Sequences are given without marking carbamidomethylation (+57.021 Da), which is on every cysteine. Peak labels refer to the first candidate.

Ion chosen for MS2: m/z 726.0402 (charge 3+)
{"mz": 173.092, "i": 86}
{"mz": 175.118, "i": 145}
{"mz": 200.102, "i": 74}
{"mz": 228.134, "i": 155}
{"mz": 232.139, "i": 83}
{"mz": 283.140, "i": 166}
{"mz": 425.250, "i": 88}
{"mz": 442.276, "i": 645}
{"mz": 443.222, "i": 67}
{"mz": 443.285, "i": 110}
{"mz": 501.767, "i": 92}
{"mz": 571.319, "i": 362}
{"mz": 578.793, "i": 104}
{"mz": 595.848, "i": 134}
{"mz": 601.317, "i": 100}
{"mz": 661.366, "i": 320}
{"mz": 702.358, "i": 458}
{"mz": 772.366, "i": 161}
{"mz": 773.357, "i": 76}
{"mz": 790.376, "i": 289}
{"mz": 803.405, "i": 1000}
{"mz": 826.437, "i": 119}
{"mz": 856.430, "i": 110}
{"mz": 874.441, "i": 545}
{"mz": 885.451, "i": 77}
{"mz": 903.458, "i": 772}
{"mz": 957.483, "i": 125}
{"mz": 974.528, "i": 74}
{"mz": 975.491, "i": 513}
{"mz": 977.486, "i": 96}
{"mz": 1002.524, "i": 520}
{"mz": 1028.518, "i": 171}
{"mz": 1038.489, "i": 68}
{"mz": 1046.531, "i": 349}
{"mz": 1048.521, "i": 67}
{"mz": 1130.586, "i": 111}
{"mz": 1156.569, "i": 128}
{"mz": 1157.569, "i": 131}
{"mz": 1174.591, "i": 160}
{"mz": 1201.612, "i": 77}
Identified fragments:
y1: 175.118
y2: 232.139
y4: 442.276
y5: 571.319
y6: 702.358
y7: 803.405
y8: 874.441
y9: 975.491
y10: 1046.531
y11: 1174.591
b7: 790.376
b8: 903.458
b9: 1002.524
b9++: 501.767
b10: 1130.586
b11: 1201.612
b11++: 601.317
y4-NH3: 425.250
y8-H2O: 856.430
y9-H2O: 957.483
y10-H2O: 1028.518
y11-H2O: 1156.569
y11-NH3: 1157.569
y11-H2O++: 578.793
b7-H2O: 772.366
b8-H2O: 885.451
a9: 974.528
int. AT: 173.092
int. QA: 200.102
int. VQ: 228.134
Likeliest peptide: KIACDTTLVQATATMEPIGR
Est. probability: 0.99
Modifications: only the fixed ones | Chemical formula: C91H158N26O31S2 | Matched intensity: 86% | Backbone bonds with an ion: 12 of 19 | Observed mass: 2175.099 Da | Residues whose order the peaks leave open: K1-T7, P17-I18

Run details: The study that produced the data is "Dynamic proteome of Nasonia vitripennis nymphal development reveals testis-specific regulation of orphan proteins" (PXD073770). Material from Nasonia vitripennis was analysed. For digestion, trypsin was used. MS instrument: Q Exactive HF.